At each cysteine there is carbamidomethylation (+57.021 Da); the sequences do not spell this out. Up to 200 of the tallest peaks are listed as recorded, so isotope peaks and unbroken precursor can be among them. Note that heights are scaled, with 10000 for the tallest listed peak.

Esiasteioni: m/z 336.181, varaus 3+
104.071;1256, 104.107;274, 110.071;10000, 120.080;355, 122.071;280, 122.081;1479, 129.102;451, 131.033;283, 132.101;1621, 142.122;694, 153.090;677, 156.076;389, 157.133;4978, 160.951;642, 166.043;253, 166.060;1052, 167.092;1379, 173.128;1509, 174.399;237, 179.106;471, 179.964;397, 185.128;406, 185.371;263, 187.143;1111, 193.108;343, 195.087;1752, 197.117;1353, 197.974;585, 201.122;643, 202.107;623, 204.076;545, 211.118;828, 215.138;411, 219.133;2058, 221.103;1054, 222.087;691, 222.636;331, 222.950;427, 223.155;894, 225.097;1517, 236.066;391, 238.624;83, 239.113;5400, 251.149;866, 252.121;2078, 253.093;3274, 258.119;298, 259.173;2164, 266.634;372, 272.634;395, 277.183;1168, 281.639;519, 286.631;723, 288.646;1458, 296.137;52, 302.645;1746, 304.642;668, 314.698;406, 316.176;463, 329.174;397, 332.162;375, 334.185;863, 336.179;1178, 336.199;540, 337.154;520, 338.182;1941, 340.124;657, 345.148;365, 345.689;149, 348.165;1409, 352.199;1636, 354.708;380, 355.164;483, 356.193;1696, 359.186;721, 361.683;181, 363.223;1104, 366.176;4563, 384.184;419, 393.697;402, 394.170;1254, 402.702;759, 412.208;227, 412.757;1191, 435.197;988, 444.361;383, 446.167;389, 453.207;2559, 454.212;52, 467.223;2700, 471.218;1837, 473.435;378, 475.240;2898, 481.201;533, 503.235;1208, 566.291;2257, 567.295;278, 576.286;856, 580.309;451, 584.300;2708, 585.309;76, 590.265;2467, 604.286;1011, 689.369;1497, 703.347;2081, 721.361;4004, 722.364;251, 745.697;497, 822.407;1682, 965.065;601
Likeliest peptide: ALTHIDHSL - 99%
Mods: none | Monoisotopic mass: 1005.5243 Da | Intensity explained: 44% | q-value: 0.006 | Protein: Methionine--tRNA ligase, cytoplasmic (MARS1, P56192)
Fragment matches:
132.101  y1
219.133  y2
356.193  y3
471.218  y4
584.300  y5
721.361  y6
822.407  y7
185.128  b2
201.122  y2-H2O
338.182  y3-H2O
453.207  y4-H2O
566.291  y5-H2O
703.347  y6-H2O
402.702  y7-H2O++
157.133  a2
336.179  parent+++
334.185  internal-LTH-H2O
340.124  internal-DHS
352.199  internal-LTH
366.176  internal-HID
467.223  internal-THID
503.235  internal-HIDH
110.071  immonium H
454.212  y4-H2O 13C
567.295  y5-H2O 13C
585.309  y5 13C
722.364  y6 13C

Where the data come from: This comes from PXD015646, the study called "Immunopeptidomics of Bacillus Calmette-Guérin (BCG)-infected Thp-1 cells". Keep in mind that nobody digested this sample with a protease before measuring it. The peptides were measured on Orbitrap Fusion Lumos.